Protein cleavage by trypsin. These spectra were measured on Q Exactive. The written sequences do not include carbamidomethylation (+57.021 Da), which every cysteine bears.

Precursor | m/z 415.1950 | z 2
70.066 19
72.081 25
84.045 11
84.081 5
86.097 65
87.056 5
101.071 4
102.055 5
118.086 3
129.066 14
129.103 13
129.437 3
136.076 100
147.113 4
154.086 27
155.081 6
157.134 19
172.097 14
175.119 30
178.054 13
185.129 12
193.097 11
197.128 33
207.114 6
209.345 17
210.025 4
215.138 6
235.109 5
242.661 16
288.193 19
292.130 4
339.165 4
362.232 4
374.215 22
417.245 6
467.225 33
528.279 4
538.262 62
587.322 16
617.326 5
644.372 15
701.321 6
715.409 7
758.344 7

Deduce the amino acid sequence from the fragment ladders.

For the precursor at m/z 415.1950 in charge state 2+, the neutral mass is 828.375 Da.

y ions, from the C-terminus, starting at water plus a proton (19.018):
y1 175.119: +156.101 = R
y3 467.225: +292.106 = a gap that fits E + Y (order open)
y4 538.262: +71.037 = A
y5 701.321: +163.059 = Y
y6 758.344: +57.023 = G
Remaining mass between the last y ion and MH+: 71.04 = A

b series, read from the N-terminus, starting from a proton (1.007):
b? 129.066: +128.059 = a gap that fits Q, or A + G (order open)
b? 292.130: +163.064 = Y

Reading, N- to C-terminus: AGYA<gap 292.106>R (unresolved stretches are given as masses).

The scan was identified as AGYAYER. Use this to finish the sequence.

292.106 Da is YE, whose residues add up to 292.106.
Peptide mass: 828.377 Da (calculated).

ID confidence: 99%
Fragment annotation: 136.076 (imm Y), 538.262 (y4), 467.225 (y3), 175.119 (y1), 129.066 (b2), 84.045 (imm E-H2O), 758.344 (y6), 701.321 (y5), 102.055 (imm E), 292.130 (b3), 101.071 (a2)